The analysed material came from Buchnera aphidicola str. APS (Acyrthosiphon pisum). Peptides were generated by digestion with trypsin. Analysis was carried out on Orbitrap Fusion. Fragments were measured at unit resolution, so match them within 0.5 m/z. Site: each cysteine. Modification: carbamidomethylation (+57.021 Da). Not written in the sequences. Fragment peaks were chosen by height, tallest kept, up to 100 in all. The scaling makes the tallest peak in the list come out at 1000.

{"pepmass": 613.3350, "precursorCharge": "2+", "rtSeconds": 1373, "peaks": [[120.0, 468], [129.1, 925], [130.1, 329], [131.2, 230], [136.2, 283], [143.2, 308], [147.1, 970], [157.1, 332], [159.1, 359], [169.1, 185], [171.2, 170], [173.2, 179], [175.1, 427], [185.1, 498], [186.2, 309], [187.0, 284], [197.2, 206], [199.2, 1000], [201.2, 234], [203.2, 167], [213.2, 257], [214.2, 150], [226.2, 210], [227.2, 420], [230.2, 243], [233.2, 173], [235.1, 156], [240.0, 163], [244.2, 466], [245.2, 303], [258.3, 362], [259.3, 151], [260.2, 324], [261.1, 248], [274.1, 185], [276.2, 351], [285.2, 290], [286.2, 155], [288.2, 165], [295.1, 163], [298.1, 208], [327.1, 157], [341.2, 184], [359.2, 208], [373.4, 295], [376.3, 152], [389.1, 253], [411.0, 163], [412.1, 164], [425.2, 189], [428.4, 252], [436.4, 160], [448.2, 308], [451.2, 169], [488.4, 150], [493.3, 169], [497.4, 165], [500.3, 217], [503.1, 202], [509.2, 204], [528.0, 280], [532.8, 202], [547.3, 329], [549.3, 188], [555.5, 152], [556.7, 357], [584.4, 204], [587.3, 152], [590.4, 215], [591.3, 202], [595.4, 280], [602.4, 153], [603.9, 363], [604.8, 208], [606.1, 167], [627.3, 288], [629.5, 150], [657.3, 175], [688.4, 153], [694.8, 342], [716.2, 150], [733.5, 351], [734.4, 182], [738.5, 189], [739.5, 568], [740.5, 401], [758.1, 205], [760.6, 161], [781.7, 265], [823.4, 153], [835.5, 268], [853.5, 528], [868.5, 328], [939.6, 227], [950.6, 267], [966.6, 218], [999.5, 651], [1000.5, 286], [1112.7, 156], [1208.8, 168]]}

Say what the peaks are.
147.1 y(1), 260.2 y(2), 373.4 y(3), 488.4 y(4), 602.4 y(5), 739.5 y(6), 868.5 y(7), 999.5 y(8), 500.3 y(8)++, 1112.7 y(9), 227.2 b(2), 738.5 b(6), 853.5 b(7), 966.6 b(8), 129.1 y(1)-H2O, 584.4 y(5)-H2O, 199.2 a(2), 1000.5 y(8) isotope

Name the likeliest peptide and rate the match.
IIMEHNDLIK (99%)

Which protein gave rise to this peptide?
DNA gyrase subunit A (gyrA, P57277), residues 455 to 464.

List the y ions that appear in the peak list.
y1, y2, y3, y4, y5, y6, y7, y8 and y9.